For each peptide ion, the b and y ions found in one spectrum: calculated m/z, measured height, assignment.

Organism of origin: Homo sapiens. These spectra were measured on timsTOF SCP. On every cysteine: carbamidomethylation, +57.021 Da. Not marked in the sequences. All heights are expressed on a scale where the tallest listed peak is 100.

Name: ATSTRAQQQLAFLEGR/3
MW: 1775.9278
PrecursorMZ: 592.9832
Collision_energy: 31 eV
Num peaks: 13
403.232 81 y7++
422.717 93 b8++
474.267 56 y4
486.747 100 b9++
517.273 81 b5
543.289 79 b10++
621.336 59 y5
692.373 57 y6
716.369 59 b7
802.929 83 y14++
805.457 50 y7
933.515 80 y8
972.486 42 b9

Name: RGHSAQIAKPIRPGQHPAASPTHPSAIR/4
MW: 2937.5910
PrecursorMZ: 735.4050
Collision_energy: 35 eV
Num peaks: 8
543.325 74 y5
602.825 100 y12++
735.384 79 y14++
735.426 80 b14++
821.438 35 b8
965.516 86 y9
1036.553 34 y10
1204.643 31 y12

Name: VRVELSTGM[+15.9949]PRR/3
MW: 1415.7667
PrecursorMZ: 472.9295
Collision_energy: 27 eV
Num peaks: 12
256.177 34 b2
342.706 23 b6++
355.245 29 b3
410.708 39 y7++
428.273 13 y3
467.250 100 y8++
484.288 45 b4
581.306 46 y10++
597.372 38 b5
684.404 33 b6
785.452 18 b7
842.473 53 b8

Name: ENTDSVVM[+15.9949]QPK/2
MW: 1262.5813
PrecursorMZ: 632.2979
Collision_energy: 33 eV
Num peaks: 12
244.166 72 y2
345.140 56 b3
372.224 15 y3
460.167 55 b4
519.260 41 y4
547.199 12 b5
618.328 100 y5
646.268 42 b6
717.396 55 y6
804.428 68 y7
919.455 77 y8
1020.503 32 y9

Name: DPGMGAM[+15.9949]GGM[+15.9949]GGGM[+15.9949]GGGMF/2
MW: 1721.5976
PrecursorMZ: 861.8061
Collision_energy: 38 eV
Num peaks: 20
297.127 61 y2
401.149 87 b4
411.170 89 y4
458.170 71 b5
468.191 81 y5
529.208 68 b6
615.227 72 y6
672.248 72 y7
676.243 77 b7
729.269 55 y8
733.264 72 b8
786.291 35 y9
790.286 57 b9
933.326 38 y10
937.321 67 b10
1047.369 65 y12
1108.386 100 b13
1312.443 51 b15
1369.464 60 b16
1426.485 41 b17